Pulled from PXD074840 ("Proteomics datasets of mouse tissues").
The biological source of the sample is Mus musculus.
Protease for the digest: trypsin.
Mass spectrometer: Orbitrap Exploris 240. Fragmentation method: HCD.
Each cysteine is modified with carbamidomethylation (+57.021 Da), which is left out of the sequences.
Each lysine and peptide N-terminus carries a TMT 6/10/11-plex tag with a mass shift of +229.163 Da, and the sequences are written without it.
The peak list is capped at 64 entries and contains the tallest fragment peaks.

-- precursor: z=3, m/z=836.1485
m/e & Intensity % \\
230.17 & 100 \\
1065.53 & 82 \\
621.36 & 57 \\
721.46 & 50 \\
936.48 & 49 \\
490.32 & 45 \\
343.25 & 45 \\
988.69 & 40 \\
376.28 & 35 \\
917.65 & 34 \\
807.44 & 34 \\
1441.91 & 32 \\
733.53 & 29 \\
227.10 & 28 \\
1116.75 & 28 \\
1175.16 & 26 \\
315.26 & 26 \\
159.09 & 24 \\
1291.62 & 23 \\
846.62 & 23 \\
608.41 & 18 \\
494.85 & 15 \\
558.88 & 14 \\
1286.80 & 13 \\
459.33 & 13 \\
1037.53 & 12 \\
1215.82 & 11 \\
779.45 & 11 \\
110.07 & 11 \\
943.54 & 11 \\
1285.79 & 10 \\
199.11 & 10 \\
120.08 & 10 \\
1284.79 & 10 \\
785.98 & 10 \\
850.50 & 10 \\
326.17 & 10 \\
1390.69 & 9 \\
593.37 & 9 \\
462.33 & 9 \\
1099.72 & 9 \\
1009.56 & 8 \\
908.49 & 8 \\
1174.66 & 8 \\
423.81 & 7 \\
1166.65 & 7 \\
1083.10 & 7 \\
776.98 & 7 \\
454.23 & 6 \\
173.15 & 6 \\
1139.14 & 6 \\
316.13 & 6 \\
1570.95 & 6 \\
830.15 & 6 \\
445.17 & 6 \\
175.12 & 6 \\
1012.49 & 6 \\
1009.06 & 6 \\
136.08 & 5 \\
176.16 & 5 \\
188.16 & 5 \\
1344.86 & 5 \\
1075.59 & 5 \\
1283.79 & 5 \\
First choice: LFMWEEPEVQAALKK
Match probability: 0.99
Modifications: only the fixed ones; Elemental formula: C109[13C]12H191N22[15N]3O29S; Monoisotopic mass: 2505.4274 Da; Cleavages seen: 14 of 14; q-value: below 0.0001; Taxon: Mus musculus
Peak identities:
120.08 imm. F
159.09 imm. W
199.11 int EP-CO
227.10 int EP
230.17 cleaved tag
315.26 a1
316.13 int WE
326.17 int PEV
343.25 b1
376.28 y1
423.81 y3^2
445.17 int WEE
454.23 int PEVQ
459.33 y4^2
462.33 a2
490.32 b2
494.85 y5^2
558.88 y6^2
593.37 a3
608.41 y7^2
621.36 b3
721.46 y9^2
733.53 y2
776.98 y10-H2O^2
779.45 a4
785.98 y10^2
807.44 b4
830.15 precursor-H2O^3
846.62 y3
850.50 y11^2
908.49 a5
917.65 y4
936.48 b5
943.54 y12^2
988.69 y5
1009.06 y13^2
1009.56 y13^2 13C
1037.53 a6
1065.53 b6
1099.72 y6-NH3
1116.75 y6
1215.82 y7
1291.62 b8
1344.86 y8
1390.69 b9
1441.91 y9
1570.95 y10